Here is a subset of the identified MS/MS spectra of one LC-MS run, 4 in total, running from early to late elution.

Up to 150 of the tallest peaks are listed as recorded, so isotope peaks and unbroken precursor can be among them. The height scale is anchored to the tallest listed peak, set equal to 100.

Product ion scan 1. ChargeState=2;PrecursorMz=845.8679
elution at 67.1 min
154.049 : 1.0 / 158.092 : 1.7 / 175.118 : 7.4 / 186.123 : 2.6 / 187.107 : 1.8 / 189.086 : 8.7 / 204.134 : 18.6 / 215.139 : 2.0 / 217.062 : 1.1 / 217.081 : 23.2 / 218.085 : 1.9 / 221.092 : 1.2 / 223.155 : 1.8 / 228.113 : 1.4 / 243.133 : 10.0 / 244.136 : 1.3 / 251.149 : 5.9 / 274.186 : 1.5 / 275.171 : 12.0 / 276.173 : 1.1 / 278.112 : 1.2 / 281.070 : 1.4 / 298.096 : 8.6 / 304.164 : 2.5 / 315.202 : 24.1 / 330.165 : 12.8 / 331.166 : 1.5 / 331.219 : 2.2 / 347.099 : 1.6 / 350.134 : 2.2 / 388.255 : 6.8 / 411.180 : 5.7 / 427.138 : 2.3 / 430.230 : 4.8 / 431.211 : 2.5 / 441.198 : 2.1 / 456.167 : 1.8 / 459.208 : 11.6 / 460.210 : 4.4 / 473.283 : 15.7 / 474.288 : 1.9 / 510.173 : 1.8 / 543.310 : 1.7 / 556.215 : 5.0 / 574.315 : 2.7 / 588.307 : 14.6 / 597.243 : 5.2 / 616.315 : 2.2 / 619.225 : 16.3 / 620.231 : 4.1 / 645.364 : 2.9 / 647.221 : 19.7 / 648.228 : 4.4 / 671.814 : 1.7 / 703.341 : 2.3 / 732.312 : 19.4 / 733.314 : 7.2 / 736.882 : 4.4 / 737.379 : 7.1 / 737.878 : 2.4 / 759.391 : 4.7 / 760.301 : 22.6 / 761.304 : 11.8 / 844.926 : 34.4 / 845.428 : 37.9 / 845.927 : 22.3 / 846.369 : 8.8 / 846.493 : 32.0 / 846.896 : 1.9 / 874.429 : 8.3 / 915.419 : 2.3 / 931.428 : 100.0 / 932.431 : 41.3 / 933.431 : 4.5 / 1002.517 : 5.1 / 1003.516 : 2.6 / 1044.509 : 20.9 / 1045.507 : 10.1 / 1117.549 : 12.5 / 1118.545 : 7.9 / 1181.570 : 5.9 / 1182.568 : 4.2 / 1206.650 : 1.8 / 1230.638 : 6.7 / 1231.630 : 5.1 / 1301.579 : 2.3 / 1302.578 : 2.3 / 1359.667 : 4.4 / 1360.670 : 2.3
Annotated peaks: 175.118 -> y1 | 274.186 -> y2 | 473.283 -> y4 | 588.307 -> y5 | 703.341 -> y6 | 931.428 -> y8 | 1044.509 -> y9 | 1181.570 -> y10 | 221.092 -> b2 | 350.134 -> b3 | 647.221 -> b5 | 760.301 -> b6 | 158.092 -> y1-NH3 | 619.225 -> a5 | 732.312 -> a6 | 223.155 -> internal HL-CO | 251.149 -> internal HL | 298.096 -> internal C[Carbamidomethyl]H | 347.099 -> internal GEC[Carbamidomethyl] | 411.180 -> internal C[Carbamidomethyl]HL | 427.138 -> internal EC[Carbamidomethyl]H | 474.288 -> y4 iso1 | 620.231 -> a5 iso1 | 648.228 -> b5 iso1 | 733.314 -> a6 iso1 | 761.304 -> b6 iso1 | 932.431 -> y8 iso1 | 933.431 -> y8 iso2 | 1045.507 -> y9 iso1 | 1182.568 -> y10 iso1
Best match: YGEC[Carbamidomethyl]HLPMDDAQVR (99%)
Modified residues: carbamidomethylation on C4; Mass error: -1.6 ppm; Cleavages seen: 10 of 13; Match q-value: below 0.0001; Species: Ruegeria pomeroyi; Residues the ladder does not order: Y1-G2, P7-M8, A11-Q12

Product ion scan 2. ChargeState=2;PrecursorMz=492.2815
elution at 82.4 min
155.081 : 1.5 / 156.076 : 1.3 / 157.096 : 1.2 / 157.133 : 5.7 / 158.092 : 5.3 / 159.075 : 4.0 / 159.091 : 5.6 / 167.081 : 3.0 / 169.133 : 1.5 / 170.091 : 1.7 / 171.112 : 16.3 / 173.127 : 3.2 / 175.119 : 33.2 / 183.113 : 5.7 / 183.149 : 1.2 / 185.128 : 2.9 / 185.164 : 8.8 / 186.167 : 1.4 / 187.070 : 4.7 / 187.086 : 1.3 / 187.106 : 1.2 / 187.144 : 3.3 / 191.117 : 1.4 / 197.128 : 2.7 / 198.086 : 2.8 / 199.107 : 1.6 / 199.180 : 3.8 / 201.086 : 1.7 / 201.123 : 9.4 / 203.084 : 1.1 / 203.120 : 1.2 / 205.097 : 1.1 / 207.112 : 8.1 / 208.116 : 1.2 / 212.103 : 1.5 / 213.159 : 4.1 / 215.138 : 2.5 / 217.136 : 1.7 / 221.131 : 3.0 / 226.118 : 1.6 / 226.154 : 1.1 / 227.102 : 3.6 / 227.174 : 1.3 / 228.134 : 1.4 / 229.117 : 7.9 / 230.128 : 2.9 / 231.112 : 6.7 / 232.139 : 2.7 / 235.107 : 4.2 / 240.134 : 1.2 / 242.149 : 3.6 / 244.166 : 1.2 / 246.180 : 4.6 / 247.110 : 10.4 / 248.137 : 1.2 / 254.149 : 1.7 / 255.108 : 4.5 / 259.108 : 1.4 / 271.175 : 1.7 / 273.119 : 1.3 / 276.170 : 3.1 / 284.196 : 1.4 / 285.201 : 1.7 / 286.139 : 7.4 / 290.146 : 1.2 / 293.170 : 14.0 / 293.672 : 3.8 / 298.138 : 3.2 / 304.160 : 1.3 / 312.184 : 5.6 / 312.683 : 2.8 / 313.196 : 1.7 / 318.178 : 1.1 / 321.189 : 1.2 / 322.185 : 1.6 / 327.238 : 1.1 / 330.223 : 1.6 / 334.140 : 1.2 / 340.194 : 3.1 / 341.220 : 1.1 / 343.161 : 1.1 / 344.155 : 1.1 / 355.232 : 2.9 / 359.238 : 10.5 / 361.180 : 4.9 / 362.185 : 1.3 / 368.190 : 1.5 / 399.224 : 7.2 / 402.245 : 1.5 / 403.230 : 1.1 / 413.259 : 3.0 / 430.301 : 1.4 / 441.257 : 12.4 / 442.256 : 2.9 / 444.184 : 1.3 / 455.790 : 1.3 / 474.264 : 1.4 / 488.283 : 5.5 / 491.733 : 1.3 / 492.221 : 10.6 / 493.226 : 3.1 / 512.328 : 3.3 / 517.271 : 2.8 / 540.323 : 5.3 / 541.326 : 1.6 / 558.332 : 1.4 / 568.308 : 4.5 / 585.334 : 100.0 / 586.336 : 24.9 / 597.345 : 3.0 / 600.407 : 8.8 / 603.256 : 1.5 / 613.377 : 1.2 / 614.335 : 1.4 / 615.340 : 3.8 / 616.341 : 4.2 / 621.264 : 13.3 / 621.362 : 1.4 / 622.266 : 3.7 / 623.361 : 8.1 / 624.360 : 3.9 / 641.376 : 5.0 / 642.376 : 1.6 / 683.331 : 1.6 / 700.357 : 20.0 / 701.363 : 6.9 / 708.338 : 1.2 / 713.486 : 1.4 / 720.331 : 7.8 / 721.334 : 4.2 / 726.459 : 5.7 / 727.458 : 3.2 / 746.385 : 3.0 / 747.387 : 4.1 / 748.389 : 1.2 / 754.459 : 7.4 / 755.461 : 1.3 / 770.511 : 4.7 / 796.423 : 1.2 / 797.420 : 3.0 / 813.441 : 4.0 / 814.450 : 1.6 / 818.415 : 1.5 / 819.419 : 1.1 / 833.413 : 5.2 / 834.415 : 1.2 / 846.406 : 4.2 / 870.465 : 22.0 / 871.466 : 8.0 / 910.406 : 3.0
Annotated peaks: 175.119 -> y1 | 359.238 -> y3 | 488.283 -> y4 | 585.334 -> y5 | 293.170 -> y5++ | 700.357 -> y6 | 813.441 -> y7 | 870.465 -> y8 | 171.112 -> b2 | 284.196 -> b3 | 399.224 -> b4 | 158.092 -> y1-NH3 | 271.175 -> y2-NH3 | 568.308 -> y5-NH3 | 683.331 -> y6-NH3 | 796.423 -> y7-NH3 | 157.133 -> internal AL-CO | 185.128 -> internal AL | 199.107 -> internal PE-CO | 201.086 -> internal EA | 201.123 -> internal ID-CO | 227.102 -> internal PE | 229.117 -> internal ID | 286.139 -> internal GID | 298.138 -> internal PEA | 293.672 -> y5++ iso1 | 586.336 -> y5 iso1 | 701.363 -> y6 iso1 | 814.450 -> y7 iso1 | 871.466 -> y8 iso1
Best match: LGIDPEALR (99%)
Modified residues: none; Mass error: +3.8 ppm; Cleavages seen: 7 of 8; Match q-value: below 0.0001; Species: Ruegeria pomeroyi; Residues the ladder does not order: A7-L8

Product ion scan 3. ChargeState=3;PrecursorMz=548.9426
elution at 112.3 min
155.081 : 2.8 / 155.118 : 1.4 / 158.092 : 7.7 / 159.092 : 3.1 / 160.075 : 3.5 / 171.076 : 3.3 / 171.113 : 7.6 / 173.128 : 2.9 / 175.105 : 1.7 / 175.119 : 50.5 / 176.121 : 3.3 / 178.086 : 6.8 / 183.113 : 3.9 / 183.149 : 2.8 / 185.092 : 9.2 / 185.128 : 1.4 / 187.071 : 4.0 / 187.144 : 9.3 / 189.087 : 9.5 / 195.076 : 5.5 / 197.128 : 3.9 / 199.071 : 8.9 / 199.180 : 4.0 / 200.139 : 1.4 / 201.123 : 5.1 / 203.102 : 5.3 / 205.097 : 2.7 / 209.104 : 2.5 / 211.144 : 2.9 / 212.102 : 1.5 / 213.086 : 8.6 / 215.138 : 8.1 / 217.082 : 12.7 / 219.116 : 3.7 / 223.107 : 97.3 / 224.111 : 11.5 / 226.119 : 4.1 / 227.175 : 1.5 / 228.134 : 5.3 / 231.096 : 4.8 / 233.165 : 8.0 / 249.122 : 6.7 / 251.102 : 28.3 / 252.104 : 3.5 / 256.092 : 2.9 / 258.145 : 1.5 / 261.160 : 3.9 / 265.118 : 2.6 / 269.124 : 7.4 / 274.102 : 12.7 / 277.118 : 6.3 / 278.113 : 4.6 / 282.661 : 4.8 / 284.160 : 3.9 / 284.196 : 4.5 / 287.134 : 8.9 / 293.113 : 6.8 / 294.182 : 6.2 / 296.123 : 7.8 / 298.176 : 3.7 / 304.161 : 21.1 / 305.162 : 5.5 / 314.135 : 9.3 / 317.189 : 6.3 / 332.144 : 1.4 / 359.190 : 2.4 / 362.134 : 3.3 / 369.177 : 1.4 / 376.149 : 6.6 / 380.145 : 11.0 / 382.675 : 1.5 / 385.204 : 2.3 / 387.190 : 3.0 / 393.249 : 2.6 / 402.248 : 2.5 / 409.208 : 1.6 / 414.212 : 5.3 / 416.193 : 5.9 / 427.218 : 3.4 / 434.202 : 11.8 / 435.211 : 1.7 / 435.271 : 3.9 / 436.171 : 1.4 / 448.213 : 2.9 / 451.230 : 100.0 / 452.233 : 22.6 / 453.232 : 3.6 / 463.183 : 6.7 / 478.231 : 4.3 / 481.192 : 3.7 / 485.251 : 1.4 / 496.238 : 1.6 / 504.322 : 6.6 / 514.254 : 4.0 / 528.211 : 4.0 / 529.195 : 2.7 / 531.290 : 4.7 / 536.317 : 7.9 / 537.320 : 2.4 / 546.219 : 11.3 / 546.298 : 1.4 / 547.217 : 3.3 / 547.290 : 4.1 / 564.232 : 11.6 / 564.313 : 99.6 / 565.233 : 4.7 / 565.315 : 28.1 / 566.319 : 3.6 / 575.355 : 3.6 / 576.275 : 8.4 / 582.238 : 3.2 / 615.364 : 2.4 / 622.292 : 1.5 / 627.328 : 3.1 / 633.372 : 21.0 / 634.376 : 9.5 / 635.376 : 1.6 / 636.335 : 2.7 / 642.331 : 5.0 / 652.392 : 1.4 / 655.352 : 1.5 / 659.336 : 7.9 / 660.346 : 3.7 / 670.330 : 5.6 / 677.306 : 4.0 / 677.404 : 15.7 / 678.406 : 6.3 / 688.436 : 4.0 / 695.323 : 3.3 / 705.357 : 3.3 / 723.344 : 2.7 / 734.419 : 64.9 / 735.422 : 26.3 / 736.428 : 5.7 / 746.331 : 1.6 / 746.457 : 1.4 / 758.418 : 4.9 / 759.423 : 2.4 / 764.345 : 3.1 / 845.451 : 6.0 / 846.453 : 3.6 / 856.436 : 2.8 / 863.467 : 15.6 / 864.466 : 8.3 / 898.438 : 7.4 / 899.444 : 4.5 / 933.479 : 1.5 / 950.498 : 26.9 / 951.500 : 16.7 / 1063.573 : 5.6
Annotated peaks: 175.119 -> y1 | 304.161 -> y2 | 451.230 -> y3 | 226.119 -> y3++ | 564.313 -> y4 | 282.661 -> y4++ | 677.404 -> y5 | 734.419 -> y6 | 863.467 -> y7 | 950.498 -> y8 | 1063.573 -> y9 | 251.102 -> b2 | 380.145 -> b3 | 481.192 -> b4 | 582.238 -> b5 | 695.323 -> b6 | 158.092 -> y1-NH3 | 287.134 -> y2-NH3 | 434.202 -> y3-NH3 | 546.298 -> y4-H2O | 547.290 -> y4-NH3 | 845.451 -> y7-H2O | 362.134 -> b3-H2O | 463.183 -> b4-H2O | 564.232 -> b5-H2O | 677.306 -> b6-H2O | 764.345 -> b7-H2O | 223.107 -> a2 | 171.113 -> internal GL | 173.128 -> internal LS-CO | 183.113 -> internal LS-H2O | 185.092 -> internal TT-H2O | 187.071 -> internal EG | 187.144 -> internal TL-CO | 189.087 -> internal SE-CO | 197.128 -> internal TL-H2O | 199.071 -> internal SE-H2O | 199.180 -> internal LL-CO | 201.123 -> internal LS | 203.102 -> internal TT | 213.086 -> internal ET-H2O | 215.138 -> internal TL | 217.082 -> internal SE | 227.175 -> internal LL | 231.096 -> internal ET | 233.165 -> internal LF-CO | 249.122 -> internal FE-CO | 256.092 -> internal SEG-H2O | 261.160 -> internal LF | 265.118 -> internal YE-CO | 274.102 -> internal SEG | 277.118 -> internal FE | 284.196 -> internal GLL | 293.113 -> internal YE | 314.135 -> internal ETT-H2O | 332.144 -> internal ETT | 176.121 -> y1 iso1 | 224.111 -> a2 iso1 | 252.104 -> b2 iso1 | 305.162 -> y2 iso1 | 452.233 -> y3 iso1 | 453.232 -> y3 iso2 | 565.233 -> b5-H2O iso1 | 565.315 -> y4 iso1 | 566.319 -> y4 iso2 | 678.406 -> y5 iso1 | 735.422 -> y6 iso1 | 736.428 -> y6 iso2 | 846.453 -> y7-H2O iso1 | 864.466 -> y7 iso1 | 951.500 -> y8 iso1
Best match: SYETTLSEGLLFER (99%)
Modified residues: none; Mass error: +1.0 ppm; Cleavages seen: 12 of 13; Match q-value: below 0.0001; Species: Ruegeria pomeroyi; Residues the ladder does not order: S1-Y2
Probable second peptide in the scan: LYHAGQLDLPTLFR (3+), giving 414.212 -> b3 | 435.271 -> y3 | 485.251 -> b4 | 536.317 -> y4 | 633.372 -> y5 | 670.330 -> b6 | 746.457 -> y6 | 898.438 -> b8

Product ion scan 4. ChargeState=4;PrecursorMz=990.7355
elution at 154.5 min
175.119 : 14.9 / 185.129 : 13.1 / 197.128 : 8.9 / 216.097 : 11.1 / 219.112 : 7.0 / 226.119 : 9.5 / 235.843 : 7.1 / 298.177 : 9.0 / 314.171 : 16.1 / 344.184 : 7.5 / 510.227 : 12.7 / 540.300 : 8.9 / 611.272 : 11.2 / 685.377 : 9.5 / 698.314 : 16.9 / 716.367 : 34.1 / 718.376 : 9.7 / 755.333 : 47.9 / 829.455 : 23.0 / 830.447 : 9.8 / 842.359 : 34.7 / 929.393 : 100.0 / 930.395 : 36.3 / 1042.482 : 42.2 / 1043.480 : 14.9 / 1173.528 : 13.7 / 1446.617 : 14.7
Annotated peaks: 175.119 -> y1 | 510.227 -> y4 | 611.272 -> y5 | 698.314 -> y6 | 755.333 -> y7 | 842.359 -> y8 | 929.393 -> y9 | 1042.482 -> y10 | 1173.528 -> y11 | 1446.617 -> y14 | 185.129 -> b2 | 314.171 -> b3 | 716.367 -> b7 | 829.455 -> b8 | 197.128 -> internal PV | 216.097 -> internal SQ | 219.112 -> internal AF | 298.177 -> internal PVT | 344.184 -> internal ELT | 540.300 -> internal PVTIE | 930.395 -> y9 iso1 | 1043.480 -> y10 iso1
Best match: LAELTGMLPVTIEAAEISQAFATGVADSMISSGSTGYDR (90%)
Modified residues: none; Mass error: -1.3 ppm; Cleavages seen: 14 of 38; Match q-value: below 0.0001; Species: Ruegeria pomeroyi; Residues the ladder does not order: L1-A2, L4-M7, P9-V25, A26-S28, G36-D38

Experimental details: Species in the dataset: Alteromonas macleodii and Ruegeria pomeroyi DSS-3. Experimental condition: strain: DSS-3; material: cells; medium: acetate. The proteins had been digested by trypsin. The mass spectrometer was Orbitrap Fusion.